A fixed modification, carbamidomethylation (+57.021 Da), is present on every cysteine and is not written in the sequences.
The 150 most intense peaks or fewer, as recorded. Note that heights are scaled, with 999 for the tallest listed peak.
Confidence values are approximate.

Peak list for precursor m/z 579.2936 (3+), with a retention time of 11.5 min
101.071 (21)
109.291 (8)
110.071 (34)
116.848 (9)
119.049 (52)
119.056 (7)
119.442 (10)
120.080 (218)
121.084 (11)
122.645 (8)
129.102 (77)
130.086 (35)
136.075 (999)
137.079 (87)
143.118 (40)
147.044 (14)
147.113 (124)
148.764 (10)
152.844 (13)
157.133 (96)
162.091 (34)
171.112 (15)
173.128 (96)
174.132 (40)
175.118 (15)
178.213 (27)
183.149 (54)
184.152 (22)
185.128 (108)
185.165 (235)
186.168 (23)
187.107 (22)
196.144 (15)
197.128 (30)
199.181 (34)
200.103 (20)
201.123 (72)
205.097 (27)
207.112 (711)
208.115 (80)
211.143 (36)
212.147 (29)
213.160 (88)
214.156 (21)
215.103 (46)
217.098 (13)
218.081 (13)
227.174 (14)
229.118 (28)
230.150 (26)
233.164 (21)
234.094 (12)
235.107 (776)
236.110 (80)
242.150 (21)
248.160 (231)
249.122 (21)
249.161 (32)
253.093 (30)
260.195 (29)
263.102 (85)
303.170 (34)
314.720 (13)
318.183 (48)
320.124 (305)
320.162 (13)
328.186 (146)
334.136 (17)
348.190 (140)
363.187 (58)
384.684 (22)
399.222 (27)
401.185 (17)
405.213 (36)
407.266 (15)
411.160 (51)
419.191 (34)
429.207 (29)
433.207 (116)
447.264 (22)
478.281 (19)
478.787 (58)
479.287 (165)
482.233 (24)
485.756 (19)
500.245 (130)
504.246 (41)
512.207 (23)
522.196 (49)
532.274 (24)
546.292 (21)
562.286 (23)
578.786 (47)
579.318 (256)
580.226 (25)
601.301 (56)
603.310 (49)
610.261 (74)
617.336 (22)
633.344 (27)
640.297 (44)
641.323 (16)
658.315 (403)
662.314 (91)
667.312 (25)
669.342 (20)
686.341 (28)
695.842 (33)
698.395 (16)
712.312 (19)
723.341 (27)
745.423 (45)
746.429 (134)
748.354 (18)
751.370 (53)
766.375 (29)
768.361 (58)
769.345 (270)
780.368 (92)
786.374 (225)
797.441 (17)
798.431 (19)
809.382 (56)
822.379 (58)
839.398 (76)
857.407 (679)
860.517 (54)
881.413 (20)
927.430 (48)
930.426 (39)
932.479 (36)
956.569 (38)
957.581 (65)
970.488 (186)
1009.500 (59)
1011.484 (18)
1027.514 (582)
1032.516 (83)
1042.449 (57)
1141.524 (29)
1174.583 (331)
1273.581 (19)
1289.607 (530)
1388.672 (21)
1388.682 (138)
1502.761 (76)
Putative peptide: YALVDFGLAQGTHDTK, 0.99
Elemental formula: C78H118N20O25 | Monoisotopic mass: 1734.8577 Da | Share of listed intensity explained: 74% | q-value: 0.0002 | Observed mass: 1734.859 Da | Order not shown by the fragments: Y1-A2, G11-T12
Marked peaks:
101.071 Q immonium
110.071 H immonium
120.080 F immonium
121.084 F immonium iso1
129.102 y1-H2O
130.086 y1-NH3
136.075 Y immonium
137.079 Y immonium iso1
143.118 internal GL-CO
147.113 y1
157.133 internal AL-CO
171.112 internal GL
185.128 internal AL
185.165 internal LV-CO
186.168 internal LV-CO iso1
187.107 internal VD-CO
200.103 internal AQ
205.097 internal FG
207.112 a2
208.115 a2 iso1
213.160 internal LV
215.103 internal VD
217.098 b2-H2O
230.150 y2-H2O
235.107 b2
236.110 b2 iso1
242.150 internal GLA
248.160 y2
249.161 y2 iso1
253.093 internal HD
263.102 internal DF
318.183 internal FGL
320.124 internal DFG
328.186 internal LVD
348.190 b3
363.187 y3
384.684 y7-H2O++
399.222 internal ALVD
411.160 internal GTHD
419.191 internal VDFG
429.207 y8++
433.207 internal DFGL
447.264 b4
482.233 y4-H2O
485.756 y9++
500.245 y4
562.286 b5
640.297 y6-H2O
658.315 y6
766.375 b7
768.361 y7-H2O
769.345 y7-NH3
786.374 y7
839.398 y8-H2O
857.407 y8
932.479 b9-H2O
970.488 y9
1009.500 y10-H2O
1027.514 y10
1174.583 y11
1289.607 y12
1388.682 y13

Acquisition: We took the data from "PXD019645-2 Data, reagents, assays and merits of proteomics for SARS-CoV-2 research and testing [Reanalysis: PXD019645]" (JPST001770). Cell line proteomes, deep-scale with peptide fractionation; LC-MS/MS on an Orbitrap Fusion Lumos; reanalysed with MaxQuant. Enzyme: trypsin. The experiment used Orbitrap Fusion Lumos as its mass spectrometer.